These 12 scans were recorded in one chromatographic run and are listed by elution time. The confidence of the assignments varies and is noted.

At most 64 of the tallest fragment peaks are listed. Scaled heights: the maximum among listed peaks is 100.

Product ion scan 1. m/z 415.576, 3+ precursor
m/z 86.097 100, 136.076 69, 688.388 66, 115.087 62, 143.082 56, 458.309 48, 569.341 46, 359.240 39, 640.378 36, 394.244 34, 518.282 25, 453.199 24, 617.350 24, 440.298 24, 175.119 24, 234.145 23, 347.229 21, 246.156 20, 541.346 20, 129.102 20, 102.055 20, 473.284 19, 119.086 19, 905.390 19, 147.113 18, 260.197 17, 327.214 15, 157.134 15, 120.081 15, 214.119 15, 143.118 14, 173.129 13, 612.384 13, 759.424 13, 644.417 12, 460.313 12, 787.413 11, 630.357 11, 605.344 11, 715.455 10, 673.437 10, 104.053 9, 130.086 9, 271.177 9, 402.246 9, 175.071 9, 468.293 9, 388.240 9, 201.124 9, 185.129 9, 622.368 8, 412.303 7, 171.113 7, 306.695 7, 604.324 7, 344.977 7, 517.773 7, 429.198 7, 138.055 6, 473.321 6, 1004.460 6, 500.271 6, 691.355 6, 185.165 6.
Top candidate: LVWGLAAVPYR
Probability: 35%
Alternative assignments: MVQRLLDELK, 5%
Labelled peaks for the leading candidate:
175.12 → y1+ +R
605.34 → y5+
569.34 → b5+
640.38 → b6+ +A
622.37 → b6-H2O+
185.17 → a2+
541.35 → a5+
612.38 → a6+
86.10 → immonium L/I
136.08 → immonium Y

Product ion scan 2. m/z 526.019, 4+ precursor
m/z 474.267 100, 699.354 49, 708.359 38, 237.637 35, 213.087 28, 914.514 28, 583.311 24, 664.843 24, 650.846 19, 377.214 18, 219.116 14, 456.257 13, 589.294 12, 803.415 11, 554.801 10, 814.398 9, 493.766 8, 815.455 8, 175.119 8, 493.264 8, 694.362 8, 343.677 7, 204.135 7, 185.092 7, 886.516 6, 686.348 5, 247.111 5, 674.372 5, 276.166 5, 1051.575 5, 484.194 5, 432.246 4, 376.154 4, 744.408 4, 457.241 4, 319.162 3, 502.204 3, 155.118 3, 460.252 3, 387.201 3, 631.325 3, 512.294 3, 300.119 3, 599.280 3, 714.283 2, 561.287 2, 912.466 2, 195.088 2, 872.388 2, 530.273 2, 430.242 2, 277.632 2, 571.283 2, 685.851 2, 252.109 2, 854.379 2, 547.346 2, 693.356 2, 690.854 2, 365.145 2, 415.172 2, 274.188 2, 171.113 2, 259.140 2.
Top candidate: MRLETLAVHGGYSPDPTTR
Probability: 99%
Share of listed intensity explained: 75%; Protein: Aminotransferase class I/II-fold pyridoxal phosphate-dependent enzyme (metY2, Q0JZ13)
Labelled peaks:
175.12 → y1+ +R
276.17 → y2+ +T
377.21 → y3+ +T
474.27 → y4+ +P
237.64 → y4++
589.29 → y5+ +D
686.35 → y6+ +P
343.68 → y6++
530.27 → b4+
631.33 → b5+ +T
744.41 → b6+ +L
914.51 → b8+ +AV
1051.58 → b9+ +H
554.80 → b10++ +G
583.31 → b11++ +G
664.84 → b12++ +Y
708.36 → b13++ +S
814.40 → b15++ +PD
259.14 → y2-NH3+
456.26 → y4-H2O+
457.24 → y4-NH3+
571.28 → y5-H2O+
699.35 → b13-H2O++
886.52 → a8+
171.11 → internal AV
185.09 → internal SP
195.09 → internal HG
213.09 → internal PD
252.11 → internal HGG
300.12 → internal SPD
365.15 → internal GGYS
415.17 → internal HGGY

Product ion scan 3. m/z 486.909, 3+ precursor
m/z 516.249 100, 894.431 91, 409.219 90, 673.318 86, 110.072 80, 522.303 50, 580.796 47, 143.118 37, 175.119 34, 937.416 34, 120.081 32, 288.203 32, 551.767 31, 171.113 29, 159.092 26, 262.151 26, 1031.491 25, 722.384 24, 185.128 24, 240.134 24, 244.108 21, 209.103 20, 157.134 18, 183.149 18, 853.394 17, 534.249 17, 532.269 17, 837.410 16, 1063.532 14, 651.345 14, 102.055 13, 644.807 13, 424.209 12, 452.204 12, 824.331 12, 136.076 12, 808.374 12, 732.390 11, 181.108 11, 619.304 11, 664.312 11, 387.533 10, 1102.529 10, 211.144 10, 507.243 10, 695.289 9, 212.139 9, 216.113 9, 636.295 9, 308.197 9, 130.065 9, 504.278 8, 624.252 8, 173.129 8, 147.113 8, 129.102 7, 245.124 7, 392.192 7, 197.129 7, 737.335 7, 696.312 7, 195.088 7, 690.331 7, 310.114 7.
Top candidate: LGWAHGDAEIFSR
Probability: 99%
Share of listed intensity explained: 71%; Protein: Glutamate--tRNA ligase (gltX, Q0K926)
Labelled peaks:
175.12 → y1+ +R
262.15 → y2+ +S
409.22 → y3+ +F
522.30 → y4+ +I
651.35 → y5+ +E
722.38 → y6+ +A
837.41 → y7+ +D
894.43 → y8+ +G
1031.49 → y9+ +H
516.25 → y9++
1102.53 → y10+ +A
551.77 → y10++
644.81 → y11++ +W
673.32 → y12++ +G
171.11 → b2+ +LG
737.34 → b7+
808.37 → b8+ +A
937.42 → b9+ +E
245.12 → y2-NH3+
392.19 → y3-NH3+
507.24 → y9-H2O++
636.30 → y11-NH3++
664.31 → y12-H2O++
143.12 → a2+
181.11 → internal AH-CO
195.09 → internal HG
209.10 → internal AH
216.11 → internal GW-CO
244.11 → internal GW
310.11 → internal HGD
452.20 → internal GWAH
102.06 → immonium E
110.07 → immonium H
120.08 → immonium F
159.09 → immonium W

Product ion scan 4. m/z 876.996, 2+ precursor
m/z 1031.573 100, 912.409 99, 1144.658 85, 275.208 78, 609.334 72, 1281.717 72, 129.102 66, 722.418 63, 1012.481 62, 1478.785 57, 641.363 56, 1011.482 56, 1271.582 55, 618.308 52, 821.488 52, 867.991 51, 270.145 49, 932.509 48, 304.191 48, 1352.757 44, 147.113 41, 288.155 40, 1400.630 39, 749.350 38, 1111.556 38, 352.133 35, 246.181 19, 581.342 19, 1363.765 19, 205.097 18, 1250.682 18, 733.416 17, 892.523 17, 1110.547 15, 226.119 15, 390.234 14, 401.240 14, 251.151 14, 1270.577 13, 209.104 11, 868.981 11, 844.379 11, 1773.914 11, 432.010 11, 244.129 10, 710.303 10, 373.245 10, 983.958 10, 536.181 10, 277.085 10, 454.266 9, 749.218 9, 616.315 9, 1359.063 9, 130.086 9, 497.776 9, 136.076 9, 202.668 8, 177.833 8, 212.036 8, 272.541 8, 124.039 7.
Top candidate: SSLLAHLVAQTELDKK
Probability: 99%
Share of listed intensity explained: 60%; Protein: DNA-binding protein (PHG287, Q7WX55)
Labelled peaks:
147.11 → y1+ +K
275.21 → y2+ +K
390.23 → y3+ +D
733.42 → y6+ +TEL
932.51 → y8+ +AQ
1031.57 → y9+ +V
1144.66 → y10+ +L
1281.72 → y11+ +H
641.36 → y11++
1352.76 → y12+ +A
288.16 → b3+ +SSL
401.24 → b4+ +L
609.33 → b6+ +AH
722.42 → b7+ +L
821.49 → b8+ +V
892.52 → b9+ +A
1250.68 → b12+ +QTE
1363.77 → b13+ +L
1478.79 → b14+ +D
129.10 → y1-H2O+
130.09 → y1-NH3+
270.15 → b3-H2O+
454.27 → b5-H2O+
373.25 → a4+
581.34 → a6+
867.99 → parent-H2O++
209.10 → internal AH
244.13 → internal DK
251.15 → internal HL

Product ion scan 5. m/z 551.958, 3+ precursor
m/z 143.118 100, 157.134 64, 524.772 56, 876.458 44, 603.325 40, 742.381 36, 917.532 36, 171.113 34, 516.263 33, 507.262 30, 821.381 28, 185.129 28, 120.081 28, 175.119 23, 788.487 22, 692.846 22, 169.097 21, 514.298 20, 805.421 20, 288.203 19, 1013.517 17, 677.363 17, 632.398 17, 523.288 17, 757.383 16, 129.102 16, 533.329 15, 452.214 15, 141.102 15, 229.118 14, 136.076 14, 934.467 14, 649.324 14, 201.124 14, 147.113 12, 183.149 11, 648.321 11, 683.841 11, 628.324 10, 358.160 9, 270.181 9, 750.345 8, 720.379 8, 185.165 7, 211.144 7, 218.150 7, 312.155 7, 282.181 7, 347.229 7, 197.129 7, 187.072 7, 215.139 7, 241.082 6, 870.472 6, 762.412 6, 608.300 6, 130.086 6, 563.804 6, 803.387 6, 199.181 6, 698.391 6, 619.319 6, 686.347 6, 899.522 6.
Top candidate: GIVEELHAQYPELR
Probability: 99%
Share of listed intensity explained: 39%; Protein: Lipid-A-disaccharide synthase (lpxB, Q0KA29)
Labelled peaks:
175.12 → y1+ +R
288.20 → y2+ +L
514.30 → y4+ +PE
677.36 → y5+ +Y
805.42 → y6+ +Q
876.46 → y7+ +A
1013.52 → y8+ +H
507.26 → y8++
563.80 → y9++ +L
628.32 → y10++ +E
692.85 → y11++ +E
742.38 → y12++ +V
171.11 → b2+ +GI
270.18 → b3+ +V
619.32 → b11++
683.84 → b12++ +E
143.12 → a2+
358.16 → internal VEE
136.08 → immonium Y
Probably co-isolated: AIEGVVSVLSK/2 at m/z 551.33, with y1+ 147.11, b2+ 185.13, y3+ 347.23, y5+ 533.33, y6+ 632.40, y8+ 788.49, y9+ 917.53

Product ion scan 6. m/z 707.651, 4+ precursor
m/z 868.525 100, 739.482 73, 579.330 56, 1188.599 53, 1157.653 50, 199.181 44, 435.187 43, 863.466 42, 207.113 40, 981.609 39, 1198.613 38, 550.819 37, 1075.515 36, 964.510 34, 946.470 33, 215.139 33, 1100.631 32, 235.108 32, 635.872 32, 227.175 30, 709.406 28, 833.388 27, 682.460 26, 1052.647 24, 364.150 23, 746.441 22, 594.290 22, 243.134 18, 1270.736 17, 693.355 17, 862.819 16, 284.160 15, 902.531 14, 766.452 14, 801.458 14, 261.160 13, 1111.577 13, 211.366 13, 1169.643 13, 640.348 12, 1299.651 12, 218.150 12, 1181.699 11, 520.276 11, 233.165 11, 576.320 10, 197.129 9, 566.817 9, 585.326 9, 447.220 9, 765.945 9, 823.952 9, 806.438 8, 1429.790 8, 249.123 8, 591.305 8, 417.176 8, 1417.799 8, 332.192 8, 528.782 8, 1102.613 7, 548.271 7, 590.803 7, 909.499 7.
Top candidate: AGLGQANRPIATFLFLGPTGVGKTELAK
Probability: 90%
Share of listed intensity explained: 25%; Protein: ATP-dependent Clp protease ATP-binding subunit (clpC2, Q0K1F3)
Labelled peaks:
218.15 → y2+ +AK
746.44 → y7+
902.53 → y9+ +GV
1100.63 → y11+ +PT
550.82 → y11++
1157.65 → y12+ +G
579.33 → y12++
1270.74 → y13+ +L
635.87 → y13++
1417.80 → y14+ +F
709.41 → y14++
765.95 → y15++ +L
862.82 → y25+++
566.82 → b12-H2O++
640.35 → b13-H2O++
766.45 → y15++ M+1
Probably co-isolated: ITSFTGLVFDQGK/2 at m/z 706.87, with b2+ 215.14, y3+ 332.19, y4+ 447.22, y5+ 594.29, y6+ 693.36, y7+ 806.44, y8+ 863.47, y9+ 964.51, y10+ 1111.58, y11+ 1198.61, y12+ 1299.65

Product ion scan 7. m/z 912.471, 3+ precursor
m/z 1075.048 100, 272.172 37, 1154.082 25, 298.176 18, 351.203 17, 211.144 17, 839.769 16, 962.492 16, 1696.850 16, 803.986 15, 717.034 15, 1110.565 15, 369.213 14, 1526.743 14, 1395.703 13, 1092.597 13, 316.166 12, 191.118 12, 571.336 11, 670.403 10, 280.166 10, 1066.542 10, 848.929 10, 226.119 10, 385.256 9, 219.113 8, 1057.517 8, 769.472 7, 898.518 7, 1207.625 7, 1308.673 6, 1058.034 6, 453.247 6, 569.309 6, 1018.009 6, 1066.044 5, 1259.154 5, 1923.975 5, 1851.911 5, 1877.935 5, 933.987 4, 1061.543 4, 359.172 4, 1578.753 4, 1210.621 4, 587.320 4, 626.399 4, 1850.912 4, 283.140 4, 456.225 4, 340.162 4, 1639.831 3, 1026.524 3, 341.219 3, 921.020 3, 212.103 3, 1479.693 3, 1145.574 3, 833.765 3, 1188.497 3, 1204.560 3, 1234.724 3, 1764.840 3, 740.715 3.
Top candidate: AFPISAPQGGIGLMSTDGHEVVWIPR
Probability: 99%
Share of listed intensity explained: 81%; Protein: DUF1854 domain-containing protein (H16_A0777, Q0KDJ7)
Labelled peaks:
272.17 → y2+ +PR
385.26 → y3+ +I
571.34 → y4+ +W
670.40 → y5+ +V
769.47 → y6+ +V
898.52 → y7+ +E
1092.60 → y9+ +GH
1207.63 → y10+ +D
1308.67 → y11+ +T
1395.70 → y12+ +S
1526.74 → y13+ +M
1639.83 → y14+ +L
1696.85 → y15+ +G
848.93 → y15++
933.99 → y17++ +GI
1923.98 → y18+ +G
962.49 → y18++
1026.52 → y19++ +Q
1075.05 → y20++ +P
1110.57 → y21++ +A
1154.08 → y22++ +S
1210.62 → y23++ +I
1259.15 → y24++ +P
839.77 → y24+++
219.11 → b2+ +AF
316.17 → b3+ +P
587.32 → b6+ +ISA
1018.01 → y19-NH3++
1066.04 → y20-H2O++
1066.54 → y20-NH3++
1145.57 → y22-NH3++
569.31 → b6-H2O+
191.12 → a2+
211.14 → internal PI
226.12 → internal PQ
280.17 → internal PIS-H2O
283.14 → internal PQG
298.18 → internal PIS
340.16 → internal PQGG
341.22 → internal GIGL
369.21 → internal PISA
453.25 → internal PQGGI

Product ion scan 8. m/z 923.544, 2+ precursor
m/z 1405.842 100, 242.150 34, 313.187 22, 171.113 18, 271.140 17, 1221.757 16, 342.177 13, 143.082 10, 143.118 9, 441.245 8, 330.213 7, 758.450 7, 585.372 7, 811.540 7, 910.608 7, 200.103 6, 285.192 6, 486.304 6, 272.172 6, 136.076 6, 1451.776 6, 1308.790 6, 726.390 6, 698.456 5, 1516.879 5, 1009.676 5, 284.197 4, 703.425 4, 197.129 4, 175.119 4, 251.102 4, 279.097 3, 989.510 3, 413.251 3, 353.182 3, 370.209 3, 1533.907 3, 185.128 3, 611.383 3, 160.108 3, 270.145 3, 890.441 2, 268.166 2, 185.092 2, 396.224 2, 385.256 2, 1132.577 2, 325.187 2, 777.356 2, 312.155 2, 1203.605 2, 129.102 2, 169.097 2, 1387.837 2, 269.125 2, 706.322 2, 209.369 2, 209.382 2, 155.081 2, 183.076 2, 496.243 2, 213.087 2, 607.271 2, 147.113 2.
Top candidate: AVAAQPSPDVVLLVTLPR
Probability: 99%
Share of listed intensity explained: 77%; Protein: DNA polymerase III subunit delta (holA, Q0K709)
Labelled peaks:
175.12 → y1+ +R
272.17 → y2+ +P
385.26 → y3+ +L
486.30 → y4+ +T
585.37 → y5+ +V
698.46 → y6+ +L
811.54 → y7+ +L
910.61 → y8+ +V
1009.68 → y9+ +V
1221.76 → y11+ +PD
611.38 → y11++
1308.79 → y12+ +S
1405.84 → y13+ +P
703.43 → y13++
1533.91 → y14+ +Q
171.11 → b2+ +AV
242.15 → b3+ +A
313.19 → b4+ +A
441.25 → b5+ +Q
1387.84 → y13-H2O+
1516.88 → y14-NH3+
758.45 → y14-H2O++
143.12 → a2+
285.19 → a4+
413.25 → a5+
143.08 → internal AA
185.09 → internal PS
200.10 → internal AQ
213.09 → internal PD
271.14 → internal AAQ
312.16 → internal PDV
370.21 → internal VAAQ
496.24 → internal PSPDV

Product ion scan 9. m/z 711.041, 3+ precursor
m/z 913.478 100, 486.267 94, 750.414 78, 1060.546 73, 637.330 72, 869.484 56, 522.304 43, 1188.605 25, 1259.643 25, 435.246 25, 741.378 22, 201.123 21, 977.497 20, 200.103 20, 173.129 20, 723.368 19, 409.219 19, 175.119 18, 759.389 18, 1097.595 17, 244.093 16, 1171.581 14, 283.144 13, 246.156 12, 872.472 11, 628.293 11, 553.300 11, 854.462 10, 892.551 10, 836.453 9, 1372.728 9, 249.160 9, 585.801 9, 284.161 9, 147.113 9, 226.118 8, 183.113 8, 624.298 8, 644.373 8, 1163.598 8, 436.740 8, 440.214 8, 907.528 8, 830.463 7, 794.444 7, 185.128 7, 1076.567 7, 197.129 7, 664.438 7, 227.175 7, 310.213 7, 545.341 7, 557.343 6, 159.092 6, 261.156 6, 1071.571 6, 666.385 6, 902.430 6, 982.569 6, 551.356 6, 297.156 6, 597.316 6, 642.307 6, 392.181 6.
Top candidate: VTTADGTLLAQFYIDLYAR
Probability: 99%
Share of listed intensity explained: 60%; Protein: oligopeptidase A (dcp, Q0KBW6)
Labelled peaks:
175.12 → y1+ +R
246.16 → y2+ +A
409.22 → y3+ +Y
522.30 → y4+ +L
637.33 → y5+ +D
750.41 → y6+ +I
913.48 → y7+ +Y
1060.55 → y8+ +F
1188.61 → y9+ +Q
1259.64 → y10+ +A
1372.73 → y11+ +L
201.12 → b2+ +VT
759.39 → b8+
872.47 → b9+ +L
1071.57 → b11+ +AQ
1171.58 → y9-NH3+
585.80 → y9-H2O++
183.11 → b2-H2O+
284.16 → b3-H2O+
628.29 → b7-H2O+
741.38 → b8-H2O+
854.46 → b9-H2O+
173.13 → a2+
185.13 → internal LA
200.10 → internal AQ
227.18 → internal LL
244.09 → internal ADG
392.18 → internal YID

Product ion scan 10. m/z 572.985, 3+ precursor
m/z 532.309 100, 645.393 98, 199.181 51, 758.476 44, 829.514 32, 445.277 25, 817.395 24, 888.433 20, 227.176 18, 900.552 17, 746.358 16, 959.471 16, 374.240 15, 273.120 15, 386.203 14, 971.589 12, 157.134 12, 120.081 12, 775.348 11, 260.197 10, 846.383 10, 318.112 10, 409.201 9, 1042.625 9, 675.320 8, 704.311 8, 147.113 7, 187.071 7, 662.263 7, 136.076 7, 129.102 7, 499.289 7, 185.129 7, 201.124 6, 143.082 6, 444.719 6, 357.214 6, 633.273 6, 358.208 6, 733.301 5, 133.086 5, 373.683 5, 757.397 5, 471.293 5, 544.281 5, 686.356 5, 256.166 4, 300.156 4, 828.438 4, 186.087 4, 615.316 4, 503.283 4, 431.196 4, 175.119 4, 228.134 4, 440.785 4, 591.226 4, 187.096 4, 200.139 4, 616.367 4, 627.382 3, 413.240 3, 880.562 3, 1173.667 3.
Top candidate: LLGEMMAAAALLSANLK
Probability: 99%
Share of listed intensity explained: 81%; Protein: Heat shock protein 33 (HSP33) (H16_A1191, Q0KCD9)
Labelled peaks:
147.11 → y1+ +K
260.20 → y2+ +L
374.24 → y3+ +N
445.28 → y4+ +A
532.31 → y5+ +S
645.39 → y6+ +L
758.48 → y7+ +L
829.51 → y8+ +A
900.55 → y9+ +A
971.59 → y10+ +A
1042.63 → y11+ +A
1173.67 → y12+ +M
227.18 → b2+ +LL
413.24 → b4+ +GE
544.28 → b5+ +M
675.32 → b6+ +M
746.36 → b7+ +A
817.40 → b8+ +A
888.43 → b9+ +A
959.47 → b10+ +A
129.10 → y1-H2O+
357.21 → y3-NH3+
627.38 → y6-H2O+
199.18 → a2+
143.08 → internal AA
157.13 → internal AL-CO
185.13 → internal AL
186.09 → internal AN
187.07 → internal GE
200.14 → internal NL-CO
201.12 → internal LS
228.13 → internal NL
256.17 → internal AAL
273.12 → internal SAN
300.16 → internal LGE
318.11 → internal GEM
386.20 → internal LSAN
431.20 → internal LGEM

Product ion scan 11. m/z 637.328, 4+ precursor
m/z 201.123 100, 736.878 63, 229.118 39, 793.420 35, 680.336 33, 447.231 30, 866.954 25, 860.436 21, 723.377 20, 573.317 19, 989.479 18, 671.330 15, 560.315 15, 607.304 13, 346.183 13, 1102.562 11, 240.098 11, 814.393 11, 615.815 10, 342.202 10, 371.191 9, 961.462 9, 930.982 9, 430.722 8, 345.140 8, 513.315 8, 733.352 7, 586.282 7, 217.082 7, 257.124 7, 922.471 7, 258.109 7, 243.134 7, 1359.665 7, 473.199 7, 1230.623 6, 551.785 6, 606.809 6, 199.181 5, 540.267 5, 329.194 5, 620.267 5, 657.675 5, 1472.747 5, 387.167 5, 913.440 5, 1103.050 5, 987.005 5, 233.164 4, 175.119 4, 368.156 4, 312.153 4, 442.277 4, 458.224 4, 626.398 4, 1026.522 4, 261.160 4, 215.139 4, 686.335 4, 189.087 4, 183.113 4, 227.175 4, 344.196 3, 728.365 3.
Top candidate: DIISEQQFIIEQLEHYITGGGR
Probability: 99%
Share of listed intensity explained: 87%; Protein: CBS domain-containing protein (H16_A0062, Q0KFK7)
Labelled peaks:
175.12 → y1+ +R
346.18 → y4+ +GGG
447.23 → y5+ +T
560.32 → y6+ +I
723.38 → y7+ +Y
860.44 → y8+ +H
430.72 → y8++
989.48 → y9+ +E
1102.56 → y10+ +L
551.79 → y10++
1230.62 → y11+ +Q
615.82 → y11++
1359.67 → y12+ +E
680.34 → y12++
1472.75 → y13+ +I
736.88 → y13++
793.42 → y14++ +I
866.95 → y15++ +F
930.98 → y16++ +Q
1103.05 → y19++ +SEQ
229.12 → b2+ +DI
342.20 → b3+ +I
686.34 → b6+ +SEQ
814.39 → b7+ +Q
961.46 → b8+ +F
606.81 → y11-H2O++
607.30 → y11-NH3++
671.33 → y12-H2O++
728.37 → y13-NH3++
922.47 → y16-NH3++
540.27 → b5-H2O+
201.12 → a2+
189.09 → internal SE-CO
199.18 → internal II-CO
215.14 → internal IT
217.08 → internal SE
227.18 → internal II
233.16 → internal FI-CO
240.10 → internal EQ-H2O
243.13 → internal IE
257.12 → internal QQ
258.11 → internal EQ
261.16 → internal FI
345.14 → internal SEQ
371.19 → internal IEQ
458.22 → internal ISEQ
473.20 → internal SEQQ

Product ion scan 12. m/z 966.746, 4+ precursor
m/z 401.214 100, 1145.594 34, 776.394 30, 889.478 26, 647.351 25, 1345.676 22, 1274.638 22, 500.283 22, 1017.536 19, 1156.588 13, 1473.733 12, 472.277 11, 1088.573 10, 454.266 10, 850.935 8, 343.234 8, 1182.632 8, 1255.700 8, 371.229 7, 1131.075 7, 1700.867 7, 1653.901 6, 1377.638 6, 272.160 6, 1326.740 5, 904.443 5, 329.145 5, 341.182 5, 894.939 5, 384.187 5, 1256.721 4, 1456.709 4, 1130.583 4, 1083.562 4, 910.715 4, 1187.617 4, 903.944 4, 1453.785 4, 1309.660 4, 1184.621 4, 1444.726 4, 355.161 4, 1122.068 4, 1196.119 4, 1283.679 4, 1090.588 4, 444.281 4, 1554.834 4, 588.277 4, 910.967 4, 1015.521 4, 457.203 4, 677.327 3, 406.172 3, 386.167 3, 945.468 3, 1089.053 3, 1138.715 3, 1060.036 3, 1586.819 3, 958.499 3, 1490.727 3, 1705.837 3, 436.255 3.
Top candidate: SIGLTPEQILAHFFVFDNFTLQAEGAQLEFVPER
Probability: 99%
Share of listed intensity explained: 74%; Protein: DNA-directed RNA polymerase subunit beta (rpoB, Q0K606)
Labelled peaks:
401.21 → y3+ +PER
500.28 → y4+ +V
647.35 → y5+ +F
776.39 → y6+ +E
889.48 → y7+ +L
1017.54 → y8+ +Q
1088.57 → y9+ +A
1145.59 → y10+ +G
1274.64 → y11+ +E
1345.68 → y12+ +A
1473.73 → y13+ +Q
1586.82 → y14+ +L
371.23 → b4+
472.28 → b5+ +T
1554.83 → b14+
1653.90 → b15+ +V
958.50 → b17++ +FD
1015.52 → b18++ +N
1089.05 → b19++ +F
1196.12 → b21++ +TL
384.19 → y3-NH3+
1456.71 → y13-NH3+
454.27 → b5-H2O+
1130.58 → b20-H2O++
1131.08 → b20-NH3++
1187.62 → b21-NH3++
343.23 → a4+
444.28 → a5+
272.16 → internal GLT
329.15 → internal QAE
355.16 → internal PEQ
386.17 → internal QAEG

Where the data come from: Organism: Cupriavidus necator H16. The study asks how the chemolithoautotroph Cupriavidus necator H16 allocates its proteome across growth conditions. Cells were grown in chemostats limited by fructose, formate, succinate or ammonium, with the dilution (growth) rate raised stepwise from 0.05 to 0.25 per hour. Steady-state proteomes were quantified label-free and used to constrain a resource balance analysis model. Experimental condition: strain: H16 (DSM 428); genome: GCA_000009285.2; material: whole cells; setting: chemostat steady state; medium: minimal medium, ammonium limitation (fructose carbon source); dilution rate: 0.20 per hour. Cleaved with trypsin. Instrument: Q Exactive HF; fragmentation: HCD.